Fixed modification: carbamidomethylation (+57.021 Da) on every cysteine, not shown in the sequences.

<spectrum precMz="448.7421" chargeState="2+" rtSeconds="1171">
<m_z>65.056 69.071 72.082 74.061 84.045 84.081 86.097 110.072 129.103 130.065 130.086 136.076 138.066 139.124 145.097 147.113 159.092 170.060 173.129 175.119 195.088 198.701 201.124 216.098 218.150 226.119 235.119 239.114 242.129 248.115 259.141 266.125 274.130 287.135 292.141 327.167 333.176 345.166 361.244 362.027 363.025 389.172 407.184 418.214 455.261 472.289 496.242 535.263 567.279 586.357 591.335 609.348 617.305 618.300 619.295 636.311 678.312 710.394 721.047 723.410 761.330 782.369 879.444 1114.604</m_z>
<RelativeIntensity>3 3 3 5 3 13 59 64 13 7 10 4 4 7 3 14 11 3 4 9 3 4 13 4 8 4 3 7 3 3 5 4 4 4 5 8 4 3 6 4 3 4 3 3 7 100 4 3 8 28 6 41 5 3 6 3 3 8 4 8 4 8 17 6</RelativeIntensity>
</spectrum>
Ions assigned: y1 = 175.119, y4 = 472.289, y5 = 609.348, y6 = 710.394, y2-NH3 = 259.141, y4-NH3 = 455.261, y5-H2O = 591.335, b3-H2O = 407.184, int VT-CO = 173.129, int VT = 201.124, int HP = 235.119, int TH = 239.114, imm. V = 72.082, imm. T = 74.061, imm. H = 110.072, imm. W = 159.092
Candidate peptides:
  WTHPVTR, 99%
Monoisotopic mass: 895.4664 Da
Share of listed intensity explained: 46%
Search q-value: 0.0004
Order not shown by the fragments: P4-T6

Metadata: The sample: organism: Treponema phagedenis; material: cell pellet. Cleavage enzyme: trypsin. Tandem mass spectra were obtained on Q Exactive.